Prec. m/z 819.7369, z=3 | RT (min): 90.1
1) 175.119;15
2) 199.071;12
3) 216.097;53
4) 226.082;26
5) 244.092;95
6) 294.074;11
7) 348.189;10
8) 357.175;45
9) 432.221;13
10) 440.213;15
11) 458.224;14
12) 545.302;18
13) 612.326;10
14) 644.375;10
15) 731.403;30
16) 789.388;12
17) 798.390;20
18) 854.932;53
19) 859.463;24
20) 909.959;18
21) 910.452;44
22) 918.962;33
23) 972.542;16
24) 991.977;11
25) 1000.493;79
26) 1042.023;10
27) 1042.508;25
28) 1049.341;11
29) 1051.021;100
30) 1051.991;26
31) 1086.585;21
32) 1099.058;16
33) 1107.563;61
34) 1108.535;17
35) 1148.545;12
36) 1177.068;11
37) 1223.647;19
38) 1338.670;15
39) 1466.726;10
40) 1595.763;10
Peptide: NELTYQLEQDHNLQSVLQER, probability 99%
Molecular formula: C104H165N31O38 | Theoretical neutral mass: 2456.1932 Da
Peak annotations: y1 175.119, y3 432.221, y4 545.302, y5 644.375, y6 731.403, y7 859.463, y8 972.542, y9 1086.585, y10 1223.647, y10(2+) 612.326, y11 1338.670, y12 1466.726, y13 1595.763, y13(2+) 798.390, y14(2+) 854.932, y15(2+) 918.962, y16(2+) 1000.493, y17(2+) 1051.021, y18(2+) 1107.563, b2 244.092, b3 357.175, b4 458.224, y13-H2O(2+) 789.388, y15-H2O(2+) 909.959, y15-NH3(2+) 910.452, y16-NH3(2+) 991.977, y17-H2O(2+) 1042.023, y17-NH3(2+) 1042.508, y18-NH3(2+) 1099.058, b2-H2O 226.082, b4-H2O 440.213, a2 216.097

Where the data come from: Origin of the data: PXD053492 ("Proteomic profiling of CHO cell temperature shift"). The material is from Cricetulus griseus. The sample: strain: CHO-K1 (monoclonal antibody producing); material: cells; medium: SFM-II; treatment: temperature shift to 31 °C. Proteolysis: trypsin. Spectra from Orbitrap Eclipse, fragmentation method HCD.